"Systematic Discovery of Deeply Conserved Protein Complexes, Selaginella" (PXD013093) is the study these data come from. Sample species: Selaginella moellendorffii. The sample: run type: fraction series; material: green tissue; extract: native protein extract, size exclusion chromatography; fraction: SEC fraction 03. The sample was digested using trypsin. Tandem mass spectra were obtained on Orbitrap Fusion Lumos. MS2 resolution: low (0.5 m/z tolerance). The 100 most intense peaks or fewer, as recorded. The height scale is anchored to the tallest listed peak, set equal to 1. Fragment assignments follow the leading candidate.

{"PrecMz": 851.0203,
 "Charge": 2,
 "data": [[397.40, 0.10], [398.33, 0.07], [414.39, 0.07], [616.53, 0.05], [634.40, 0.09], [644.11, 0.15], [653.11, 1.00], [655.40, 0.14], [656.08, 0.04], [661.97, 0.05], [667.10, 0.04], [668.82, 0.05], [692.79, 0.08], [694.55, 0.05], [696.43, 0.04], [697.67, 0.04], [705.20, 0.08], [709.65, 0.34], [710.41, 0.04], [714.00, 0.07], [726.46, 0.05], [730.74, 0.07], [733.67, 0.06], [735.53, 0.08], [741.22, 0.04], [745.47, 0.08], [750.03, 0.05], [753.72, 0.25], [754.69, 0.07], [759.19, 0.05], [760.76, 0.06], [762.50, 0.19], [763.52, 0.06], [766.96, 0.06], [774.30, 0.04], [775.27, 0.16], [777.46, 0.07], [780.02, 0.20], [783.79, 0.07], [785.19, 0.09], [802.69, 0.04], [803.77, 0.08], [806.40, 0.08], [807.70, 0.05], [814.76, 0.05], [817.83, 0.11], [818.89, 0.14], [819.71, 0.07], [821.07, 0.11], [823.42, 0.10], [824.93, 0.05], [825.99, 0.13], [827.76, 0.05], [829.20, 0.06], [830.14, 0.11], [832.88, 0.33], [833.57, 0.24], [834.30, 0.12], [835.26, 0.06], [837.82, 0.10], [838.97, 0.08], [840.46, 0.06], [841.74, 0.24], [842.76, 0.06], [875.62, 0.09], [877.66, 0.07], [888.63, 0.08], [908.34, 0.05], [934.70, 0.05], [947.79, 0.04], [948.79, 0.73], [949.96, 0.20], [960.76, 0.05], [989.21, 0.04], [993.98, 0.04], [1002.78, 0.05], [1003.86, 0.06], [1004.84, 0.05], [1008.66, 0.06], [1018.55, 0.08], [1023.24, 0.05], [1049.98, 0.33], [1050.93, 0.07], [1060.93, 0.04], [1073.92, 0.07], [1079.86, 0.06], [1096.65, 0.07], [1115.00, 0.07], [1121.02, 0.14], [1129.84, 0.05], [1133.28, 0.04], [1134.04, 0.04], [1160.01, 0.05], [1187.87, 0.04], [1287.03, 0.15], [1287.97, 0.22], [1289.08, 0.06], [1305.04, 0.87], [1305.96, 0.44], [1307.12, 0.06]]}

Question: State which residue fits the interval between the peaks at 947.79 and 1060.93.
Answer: A gap of 113.14 fits leucine or isoleucine (L/I), residue mass 113.08.

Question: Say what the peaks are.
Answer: 754.69 (y7), 948.79 (y9), 1049.98 (y10), 1121.02 (y11), 1305.04 (y13), 653.11 (y13^2), 709.65 (y14^2), 753.72 (b8), 947.79 (b10), 1060.93 (b11), 1160.01 (b12), 1287.97 (b13), 397.40 (b4 or y4-NH3), 949.96 (y9 isotope), 1050.93 (y10 isotope), 1289.08 (b13 isotope), 1305.96 (y13 isotope)

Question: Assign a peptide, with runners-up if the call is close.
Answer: GLILPSATPPLVQPLGK [almost certain, 99%]